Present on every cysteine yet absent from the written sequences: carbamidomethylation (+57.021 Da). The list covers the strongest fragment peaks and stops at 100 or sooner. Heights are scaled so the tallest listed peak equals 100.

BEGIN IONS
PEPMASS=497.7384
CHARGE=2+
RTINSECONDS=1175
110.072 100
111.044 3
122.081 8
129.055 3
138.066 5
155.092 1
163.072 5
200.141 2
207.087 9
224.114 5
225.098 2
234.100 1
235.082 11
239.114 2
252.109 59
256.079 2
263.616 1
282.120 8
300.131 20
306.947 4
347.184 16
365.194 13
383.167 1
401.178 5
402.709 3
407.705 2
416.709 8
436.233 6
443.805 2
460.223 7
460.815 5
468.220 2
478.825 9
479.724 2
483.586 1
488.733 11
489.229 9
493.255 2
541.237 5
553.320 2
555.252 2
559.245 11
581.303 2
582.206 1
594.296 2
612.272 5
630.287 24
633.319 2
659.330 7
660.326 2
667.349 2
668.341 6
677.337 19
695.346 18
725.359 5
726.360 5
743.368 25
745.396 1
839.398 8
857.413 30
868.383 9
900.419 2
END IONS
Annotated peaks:
110.072,imm(H)
163.072,y2
207.087,internal HS-H2O
224.114,a2
225.098,internal HS
234.100,b2-H2O
235.082,b2-NH3
239.114,internal TH
252.109,b2
282.120,y3-H2O
300.131,y3
347.184,b3-H2O
365.194,b3
383.167,y4-H2O
401.178,y4
407.705,b8-H2O++
416.709,b8++
436.233,b4
460.223,b9++
488.733,prec-H2O++
489.229,prec-NH3++
493.255,b5
541.237,y6-H2O
559.245,y6
594.296,b6
612.272,y7-H2O
630.287,y7
667.349,a7
677.337,b7-H2O
695.346,b7
725.359,y8-H2O
743.368,y8
839.398,y9-H2O
857.413,y9
Likeliest peptide: HNIAGTTHSG (0.99)
Matched intensity: 83% | Protein match: Tyrosine-protein phosphatase non-receptor type 12 (PTPN12, Q05209) | Measured neutral mass: 993.462 Da

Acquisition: The sample originates from Homo sapiens. Fragmentation used: HCD.